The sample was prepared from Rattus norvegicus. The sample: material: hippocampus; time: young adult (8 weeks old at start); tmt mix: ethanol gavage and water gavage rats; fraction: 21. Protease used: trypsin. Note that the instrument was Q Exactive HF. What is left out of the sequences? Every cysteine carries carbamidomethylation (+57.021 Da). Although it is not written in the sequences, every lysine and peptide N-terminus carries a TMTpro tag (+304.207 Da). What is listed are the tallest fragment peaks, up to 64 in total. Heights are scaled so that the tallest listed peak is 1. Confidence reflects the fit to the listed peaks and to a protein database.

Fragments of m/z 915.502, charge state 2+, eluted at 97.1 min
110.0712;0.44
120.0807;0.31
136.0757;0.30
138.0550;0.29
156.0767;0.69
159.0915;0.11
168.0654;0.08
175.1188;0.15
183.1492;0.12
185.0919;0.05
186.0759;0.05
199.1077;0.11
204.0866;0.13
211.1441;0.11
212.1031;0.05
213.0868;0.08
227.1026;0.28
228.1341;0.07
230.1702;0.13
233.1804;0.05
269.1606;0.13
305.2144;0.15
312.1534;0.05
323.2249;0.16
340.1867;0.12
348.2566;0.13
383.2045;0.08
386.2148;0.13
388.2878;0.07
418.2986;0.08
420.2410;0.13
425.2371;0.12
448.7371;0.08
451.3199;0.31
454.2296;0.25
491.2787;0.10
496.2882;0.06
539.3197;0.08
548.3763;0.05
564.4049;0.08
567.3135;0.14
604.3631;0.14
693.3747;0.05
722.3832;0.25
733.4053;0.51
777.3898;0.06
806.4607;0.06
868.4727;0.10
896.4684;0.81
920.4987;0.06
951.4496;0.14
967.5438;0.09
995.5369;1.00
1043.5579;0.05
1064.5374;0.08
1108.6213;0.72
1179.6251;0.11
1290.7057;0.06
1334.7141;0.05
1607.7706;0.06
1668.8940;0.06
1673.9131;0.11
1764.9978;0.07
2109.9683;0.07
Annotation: y1 +H (156.0767) | y2 +I (269.1606) | y3 +N (383.2045) | y4 +L (496.2882) | y6 +PE (722.3832) | b1 +D (420.2410) | b2 +A (491.2787) | b3 +L (604.3631) | b4 +E (733.4053) | b5 +Y (896.4684) | b6 +V (995.5369) | b7 +I (1108.6213) | b9 +PE (1334.7141) | a5 (868.4727) | a6 (967.5438) | internal-IP-28 (183.1492) | internal-PE-28 (199.1077) | internal-IP (211.1441) | internal-PE (227.1026) | internal-LN (228.1341) | internal-IPE (340.1867) | internal-PELN (454.2296) | internal-PELNI (567.3135) | imm. H (110.0712) | imm. Y (136.0757) | cleaved tag (305.2144)
Sequence: DALEYVIPELNIH
Posterior probability: 0.99
Mods: only the fixed ones | Formula: C78[13C]7H133N17[15N]2O25 | Share of listed intensity explained: 64% | Bonds covered: 11 of 12 | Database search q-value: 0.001 | Protein: Signal-induced proliferation-associated 1 like 3 (Sipa1l3, F1LYG2) | Position in protein: 578-590 | Species: Rattus norvegicus | Neutral mass: 1828.989 Da | Termini: one end was not made by the enzyme